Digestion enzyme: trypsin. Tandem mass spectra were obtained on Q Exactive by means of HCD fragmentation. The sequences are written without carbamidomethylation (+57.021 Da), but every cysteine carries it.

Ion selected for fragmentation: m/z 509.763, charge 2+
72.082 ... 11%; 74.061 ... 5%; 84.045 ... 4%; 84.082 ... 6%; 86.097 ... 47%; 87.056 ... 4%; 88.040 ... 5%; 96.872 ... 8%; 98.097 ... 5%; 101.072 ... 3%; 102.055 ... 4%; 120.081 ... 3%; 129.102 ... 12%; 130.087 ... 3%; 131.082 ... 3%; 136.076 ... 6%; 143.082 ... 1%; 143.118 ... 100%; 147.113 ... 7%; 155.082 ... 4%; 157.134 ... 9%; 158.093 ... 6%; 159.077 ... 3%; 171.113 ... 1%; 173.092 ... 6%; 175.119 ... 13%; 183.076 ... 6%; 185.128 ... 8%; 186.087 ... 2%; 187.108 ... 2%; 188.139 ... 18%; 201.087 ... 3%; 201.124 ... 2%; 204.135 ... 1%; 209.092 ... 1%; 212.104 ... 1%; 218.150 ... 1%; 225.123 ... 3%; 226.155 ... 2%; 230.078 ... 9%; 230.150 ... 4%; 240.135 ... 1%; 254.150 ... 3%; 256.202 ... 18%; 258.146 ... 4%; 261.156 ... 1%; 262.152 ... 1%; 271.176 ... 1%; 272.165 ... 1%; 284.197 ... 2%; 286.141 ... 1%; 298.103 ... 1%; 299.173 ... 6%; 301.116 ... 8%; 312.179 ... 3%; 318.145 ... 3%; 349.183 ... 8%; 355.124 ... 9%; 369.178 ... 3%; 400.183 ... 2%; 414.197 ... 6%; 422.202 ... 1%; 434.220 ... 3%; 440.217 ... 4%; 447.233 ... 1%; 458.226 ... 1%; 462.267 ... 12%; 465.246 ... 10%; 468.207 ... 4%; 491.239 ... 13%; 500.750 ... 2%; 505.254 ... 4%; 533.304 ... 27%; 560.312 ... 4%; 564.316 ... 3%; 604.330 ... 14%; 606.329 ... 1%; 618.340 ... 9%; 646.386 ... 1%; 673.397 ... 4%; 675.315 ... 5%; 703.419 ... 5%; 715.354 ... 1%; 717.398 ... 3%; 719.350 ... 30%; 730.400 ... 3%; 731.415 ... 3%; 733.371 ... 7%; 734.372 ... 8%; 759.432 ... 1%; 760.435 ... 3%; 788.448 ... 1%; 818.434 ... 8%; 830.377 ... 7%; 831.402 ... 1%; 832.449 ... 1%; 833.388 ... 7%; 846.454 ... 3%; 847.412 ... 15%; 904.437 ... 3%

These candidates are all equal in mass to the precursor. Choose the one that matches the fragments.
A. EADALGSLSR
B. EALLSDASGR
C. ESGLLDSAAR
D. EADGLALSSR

D fits best. For the b and y ions, the match counts are 6 for A, 3 for B, 1 for C and 9 for D.

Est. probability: 99%
Interpreted peaks: 86.10 [imm L/I], 533.30 [y5+], 175.12 [y1+], 462.27 [y4+], 355.12 [b4-H2O+], 818.43 [y8+], 349.18 [y3+], 173.09 [a2+], 158.09 [y1-NH3+], 183.08 [b2-H2O+], 703.42 [y7+], 88.04 [imm D], 102.06 [a1+], 84.05 [imm E-H2O], 468.21 [b5-H2O+], 201.09 [b2+], 500.75 [prec-H2O++], 298.10 [b3-H2O+], 262.15 [y2+], 646.39 [y6+], 286.14 [internal-DGL]